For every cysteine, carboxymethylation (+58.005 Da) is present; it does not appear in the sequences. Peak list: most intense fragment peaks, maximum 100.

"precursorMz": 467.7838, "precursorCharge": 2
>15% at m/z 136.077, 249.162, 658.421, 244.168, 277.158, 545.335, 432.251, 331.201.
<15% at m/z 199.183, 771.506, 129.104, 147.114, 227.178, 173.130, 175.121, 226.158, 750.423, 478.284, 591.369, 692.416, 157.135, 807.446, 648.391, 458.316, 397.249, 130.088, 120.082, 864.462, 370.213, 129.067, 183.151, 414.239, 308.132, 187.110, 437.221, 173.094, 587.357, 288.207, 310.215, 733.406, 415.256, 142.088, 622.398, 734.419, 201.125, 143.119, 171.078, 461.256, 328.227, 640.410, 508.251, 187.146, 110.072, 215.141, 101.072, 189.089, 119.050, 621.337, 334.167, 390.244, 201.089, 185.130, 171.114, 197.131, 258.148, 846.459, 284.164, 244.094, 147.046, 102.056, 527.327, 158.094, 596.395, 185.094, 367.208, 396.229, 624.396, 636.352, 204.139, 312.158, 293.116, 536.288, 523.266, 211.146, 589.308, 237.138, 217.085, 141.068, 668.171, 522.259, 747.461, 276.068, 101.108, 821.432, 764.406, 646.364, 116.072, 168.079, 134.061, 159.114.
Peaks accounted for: 147.114: y1 +K | 244.168: y2 +P | 331.201: y3 +S | 432.251: y4 +T | 545.335: y5 +I | 658.421: y6 +L | 771.506: y7 +L | 277.158: b2 +YL | 390.244: b3 +L | 129.104: y1-18 | 130.088: y1-17 | 226.158: y2-18 | 414.239: y4-18 | 527.327: y5-18 | 640.410: y6-18 | 249.162: a2 | 171.078: int(TS-18) | 185.094: int(SP) | 187.146: int(IT-28) | 189.089: int(TS) | 197.131: int(IT-18) | 199.183: int(LL-28) | 215.141: int(IT) | 227.178: int(LL) | 310.215: int(LIT-18) | 328.227: int(LIT) | 101.108: immonium K | 136.077: immonium Y
Candidate sequences:
1) YLLITSPK (99%)
Formula: C45H75N9O12
Precursor mass error: -0.5 ppm
Explained intensity: 72%
Cleavages seen: 7 of 7
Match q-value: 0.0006
Residues whose order the peaks leave open: none

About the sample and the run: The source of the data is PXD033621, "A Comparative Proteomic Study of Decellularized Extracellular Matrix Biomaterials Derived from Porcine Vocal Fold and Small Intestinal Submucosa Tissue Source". The sample under study is from Sus scrofa. Conditions of this sample: material: small intestinal submucosa; treatment: decellularized (commercial). Cleaved with trypsin. Instrument of acquisition: Orbitrap Fusion.